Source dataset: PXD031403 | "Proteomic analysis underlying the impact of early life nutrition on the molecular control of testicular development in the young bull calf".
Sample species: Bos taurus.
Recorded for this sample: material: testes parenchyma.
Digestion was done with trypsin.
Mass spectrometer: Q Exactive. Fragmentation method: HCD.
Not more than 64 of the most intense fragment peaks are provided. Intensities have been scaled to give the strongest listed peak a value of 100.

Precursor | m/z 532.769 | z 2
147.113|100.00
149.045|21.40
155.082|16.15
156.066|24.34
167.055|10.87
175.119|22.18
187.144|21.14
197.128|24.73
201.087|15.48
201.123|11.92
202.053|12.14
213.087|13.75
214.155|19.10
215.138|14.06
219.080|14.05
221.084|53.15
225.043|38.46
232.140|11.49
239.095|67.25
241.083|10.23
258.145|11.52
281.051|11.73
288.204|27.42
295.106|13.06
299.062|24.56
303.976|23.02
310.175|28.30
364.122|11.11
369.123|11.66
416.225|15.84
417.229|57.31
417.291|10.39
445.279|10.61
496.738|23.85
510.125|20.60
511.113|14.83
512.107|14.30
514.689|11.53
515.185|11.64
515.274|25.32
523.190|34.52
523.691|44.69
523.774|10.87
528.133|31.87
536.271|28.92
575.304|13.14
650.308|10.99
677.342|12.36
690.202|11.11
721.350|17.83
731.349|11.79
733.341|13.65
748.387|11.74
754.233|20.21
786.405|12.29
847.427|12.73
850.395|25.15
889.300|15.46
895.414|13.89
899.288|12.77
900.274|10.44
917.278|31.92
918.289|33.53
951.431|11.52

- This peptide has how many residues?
  Length: 9 residues.

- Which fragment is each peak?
  147.113 is y(1) +K, 445.279 is y(4) +GQL, 721.350 is y(6) +M(ox)E, 850.395 is y(7) +E, 951.431 is y(8) +T, 215.138 is b(2) +LT, 197.128 is b(2)-H2O, 187.144 is a(2)

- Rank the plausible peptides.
  LTEM(ox)EGQLK
Posterior probability: 99%

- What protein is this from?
  Uveal autoantigen with coiled-coil domains and ankyrin repeats protein (UACA, Q8HYY4), residues 594 to 602.

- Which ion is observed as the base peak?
  The annotation at m/z 147.113 is y(1), which stands for the last residue (K), charge 1+.